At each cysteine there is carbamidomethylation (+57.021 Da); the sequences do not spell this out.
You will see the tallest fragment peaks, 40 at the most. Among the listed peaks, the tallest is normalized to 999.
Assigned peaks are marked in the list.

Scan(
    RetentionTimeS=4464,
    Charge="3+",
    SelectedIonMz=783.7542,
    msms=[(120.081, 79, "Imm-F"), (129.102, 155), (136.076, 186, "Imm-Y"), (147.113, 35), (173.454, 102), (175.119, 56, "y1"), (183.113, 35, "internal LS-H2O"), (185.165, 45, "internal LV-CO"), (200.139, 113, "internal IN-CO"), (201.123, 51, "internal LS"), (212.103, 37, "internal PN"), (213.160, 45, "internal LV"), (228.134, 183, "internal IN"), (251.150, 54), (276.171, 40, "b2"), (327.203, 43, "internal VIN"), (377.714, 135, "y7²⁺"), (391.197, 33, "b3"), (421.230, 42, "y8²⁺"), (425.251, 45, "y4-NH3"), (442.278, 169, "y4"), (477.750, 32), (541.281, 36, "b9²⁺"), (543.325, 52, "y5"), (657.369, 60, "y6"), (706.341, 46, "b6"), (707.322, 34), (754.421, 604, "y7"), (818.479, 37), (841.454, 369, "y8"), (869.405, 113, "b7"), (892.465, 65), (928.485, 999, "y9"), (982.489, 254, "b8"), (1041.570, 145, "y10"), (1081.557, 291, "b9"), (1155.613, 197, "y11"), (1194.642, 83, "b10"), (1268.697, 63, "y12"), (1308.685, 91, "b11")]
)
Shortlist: {"FKDLSDYLVINISSPNTPGLR": "confident, 99%"}
Chemical formula: C106H169N27O33
Monoisotopic mass: 2348.2376 Da
Mass error: +1.3 ppm
Share of listed intensity explained: 90%
Bond coverage: 15 of 20
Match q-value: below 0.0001
Protein's organism: Sulfurospirillum multivorans
Residues the ladder does not order: F1-K2, L4-D6, P18-L20

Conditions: Organisms in this study: Sulfurospirillum multivorans and Sulfurospirillum cavolei NBRC 109482. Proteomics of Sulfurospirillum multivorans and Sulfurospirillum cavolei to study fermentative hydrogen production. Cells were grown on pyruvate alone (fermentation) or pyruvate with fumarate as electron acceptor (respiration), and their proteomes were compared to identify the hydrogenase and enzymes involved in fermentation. Sample details: material: cells; extract: crude extract, short SDS gel cleanup. The peptides come from proteins digested with trypsin. Spectra were acquired by HCD fragmentation; the instrument was Orbitrap Fusion.